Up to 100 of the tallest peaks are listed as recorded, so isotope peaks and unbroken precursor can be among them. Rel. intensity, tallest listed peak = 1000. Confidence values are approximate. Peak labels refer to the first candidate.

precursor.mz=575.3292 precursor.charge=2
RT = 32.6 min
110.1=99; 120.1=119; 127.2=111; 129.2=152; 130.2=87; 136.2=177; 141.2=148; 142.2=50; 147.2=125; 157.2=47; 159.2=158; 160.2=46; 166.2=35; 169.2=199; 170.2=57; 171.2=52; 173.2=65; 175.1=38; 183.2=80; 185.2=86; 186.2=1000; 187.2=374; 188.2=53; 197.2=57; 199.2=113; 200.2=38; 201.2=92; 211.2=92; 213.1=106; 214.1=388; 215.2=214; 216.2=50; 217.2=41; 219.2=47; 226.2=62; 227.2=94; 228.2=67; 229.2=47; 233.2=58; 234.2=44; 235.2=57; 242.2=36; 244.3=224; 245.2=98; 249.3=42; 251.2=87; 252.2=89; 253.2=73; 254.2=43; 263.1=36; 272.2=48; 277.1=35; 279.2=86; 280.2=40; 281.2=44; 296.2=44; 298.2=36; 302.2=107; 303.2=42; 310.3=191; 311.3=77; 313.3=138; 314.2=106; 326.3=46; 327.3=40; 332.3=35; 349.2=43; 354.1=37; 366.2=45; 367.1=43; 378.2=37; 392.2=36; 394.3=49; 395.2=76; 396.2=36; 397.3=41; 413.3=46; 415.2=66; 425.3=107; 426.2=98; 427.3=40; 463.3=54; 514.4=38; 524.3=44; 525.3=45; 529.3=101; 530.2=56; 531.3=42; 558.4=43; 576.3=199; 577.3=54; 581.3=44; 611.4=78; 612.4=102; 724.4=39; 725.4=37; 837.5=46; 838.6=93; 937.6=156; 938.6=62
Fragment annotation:
y1: 147.2
y2: 310.3
y3: 425.3
y4: 524.3
y5: 611.4
y6: 724.4
y7: 837.5
b2: 214.1
b3: 313.3
y1-H2O: 129.2
b2-NH3: 197.2
b3-NH3: 296.2
a2: 186.2
immonium Y: 136.2
Best match: NVVLLSVDYK
Confidence: very strong
Next best: none in contention
Elemental formula: C53H88N12O16
Calculated monoisotopic mass: 1148.6441 Da
Precursor mass error: -0.2 ppm
Share of listed intensity explained: 29%
Taxon: Apis mellifera

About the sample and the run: Sample organism: Apis mellifera. Sample details: material: hemocytes; extract: cell-surface tryptic shaving peptides. Enzymatic digestion was performed using trypsin. Acquired on Orbitrap Exploris 240 with HCD. The fragment scans are low resolution (about ±0.5 m/z).